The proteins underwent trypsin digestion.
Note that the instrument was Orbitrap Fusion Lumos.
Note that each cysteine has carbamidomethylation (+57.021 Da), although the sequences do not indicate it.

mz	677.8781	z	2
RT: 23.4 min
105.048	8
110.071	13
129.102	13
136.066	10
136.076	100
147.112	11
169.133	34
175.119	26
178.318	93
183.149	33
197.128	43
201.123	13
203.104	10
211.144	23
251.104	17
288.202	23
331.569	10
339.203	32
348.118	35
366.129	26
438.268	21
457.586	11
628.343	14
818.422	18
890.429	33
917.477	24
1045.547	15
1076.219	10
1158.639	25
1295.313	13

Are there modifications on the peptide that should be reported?
Negative.

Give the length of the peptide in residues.
Length: 11 residues.

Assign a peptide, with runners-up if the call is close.
VPLQVCLQELR (very strong)

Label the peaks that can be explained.
y1 +R at 175.119, y2 +L at 288.202, y6 at 818.422, y7 +V at 917.477, y8 +Q at 1045.547, y9 +L at 1158.639, y10++ +P at 628.343, b2 +VP at 197.128, b4 +LQ at 438.268, a2 at 169.133, internal PLQ at 339.203

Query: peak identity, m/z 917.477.
The identity of the m/z 917.477 peak is y7: the last 7 residues (VCLQELR), charge 1+.

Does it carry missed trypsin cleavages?
Zero missed sites.